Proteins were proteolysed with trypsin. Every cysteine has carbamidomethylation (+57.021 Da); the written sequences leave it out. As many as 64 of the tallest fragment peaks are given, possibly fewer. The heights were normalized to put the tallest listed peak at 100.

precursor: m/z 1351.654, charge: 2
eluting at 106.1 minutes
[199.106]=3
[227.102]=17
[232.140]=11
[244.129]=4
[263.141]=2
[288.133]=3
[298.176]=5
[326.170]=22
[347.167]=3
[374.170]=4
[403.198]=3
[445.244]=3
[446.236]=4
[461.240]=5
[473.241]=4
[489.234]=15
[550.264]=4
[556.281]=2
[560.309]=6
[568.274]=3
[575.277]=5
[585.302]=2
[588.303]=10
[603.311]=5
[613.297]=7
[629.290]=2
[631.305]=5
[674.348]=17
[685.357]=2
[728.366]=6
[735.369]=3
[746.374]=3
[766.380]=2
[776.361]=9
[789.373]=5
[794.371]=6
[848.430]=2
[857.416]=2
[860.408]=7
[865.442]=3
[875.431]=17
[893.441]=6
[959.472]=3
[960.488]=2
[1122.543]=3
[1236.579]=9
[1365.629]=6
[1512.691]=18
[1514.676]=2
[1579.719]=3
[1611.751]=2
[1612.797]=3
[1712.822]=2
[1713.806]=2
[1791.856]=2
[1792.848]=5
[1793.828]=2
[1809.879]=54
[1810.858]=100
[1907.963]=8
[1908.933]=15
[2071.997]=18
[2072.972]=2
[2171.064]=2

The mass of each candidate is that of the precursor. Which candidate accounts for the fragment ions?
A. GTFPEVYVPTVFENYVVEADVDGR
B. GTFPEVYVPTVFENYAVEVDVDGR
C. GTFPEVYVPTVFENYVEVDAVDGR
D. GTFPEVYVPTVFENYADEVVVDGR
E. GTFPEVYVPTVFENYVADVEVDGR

Pick E, GTFPEVYVPTVFENYVADVEVDGR.

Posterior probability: 0.99
Matched peaks: 199.106: internal PT, 227.102: internal PE, 232.140: y2, 263.141: internal VY, 288.133: b3-H2O, 298.176: internal VPT, 326.170: internal PEV, 347.167: y3, 374.170: internal FPE, 403.198: b4, 445.244: internal PTVF, 446.236: y4, 461.240: internal YVPT, 473.241: internal FPEV, 489.234: internal PEVY, 575.277: y5, 588.303: internal PEVYV, 603.311: a6, 613.297: b6-H2O, 631.305: b6, 674.348: y6, 685.357: internal PEVYVP, 766.380: a7, 776.361: b7-H2O, 789.373: y7, 794.371: b7, 860.408: y8, 865.442: a8, 875.431: b8-H2O, 893.441: b8, 959.472: y9, 1122.543: y10, 1236.579: y11, 1365.629: y12, 1512.691: y13, 1611.751: y14, 1712.822: y15, 1791.856: y16-H2O, 1792.848: y16-NH3, 1809.879: y16, 1908.933: y17, 2071.997: y18, 2171.064: y19